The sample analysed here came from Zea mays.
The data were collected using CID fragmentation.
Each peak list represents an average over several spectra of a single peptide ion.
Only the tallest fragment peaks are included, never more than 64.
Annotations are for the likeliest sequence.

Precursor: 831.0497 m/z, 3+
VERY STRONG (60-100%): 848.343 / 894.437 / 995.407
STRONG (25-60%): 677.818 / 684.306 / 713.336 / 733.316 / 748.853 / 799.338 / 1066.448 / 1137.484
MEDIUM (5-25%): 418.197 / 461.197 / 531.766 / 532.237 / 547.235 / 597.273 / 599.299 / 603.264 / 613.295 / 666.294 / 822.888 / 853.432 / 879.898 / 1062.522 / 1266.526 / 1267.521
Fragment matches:
y(3) 418.197
y(4) 547.235
y(5) 733.316
y(6) 848.343
y(7) 995.407
y(8) 1066.448
y(9) 1137.484
y(10) 1266.526
y(13) 2+ 799.338
b(5) 597.273
b(6) 684.306
b(8) 894.437
b(10) 1062.522
b(10) 2+ 531.766
b(11) 2+ 613.295
b(12) 2+ 677.818
b(13) 2+ 713.336
b(14) 2+ 748.853
b(16) 2+ 879.898
b(6)-H2O 666.294
int PAYE 461.197
int PAYEA 532.237
int PAYEAA 603.264
y(10) isotope 1267.521
Candidate peptides: {"VHC(+57.02)SLSPLPAYEAAFDWENER": 0.99}
Theoretical neutral mass: 2490.1274 Da | Bonds covered: 12 of 20 | Order not fixed by the main ion series: V1-L5, P7-L8, P9-A10, N19-R21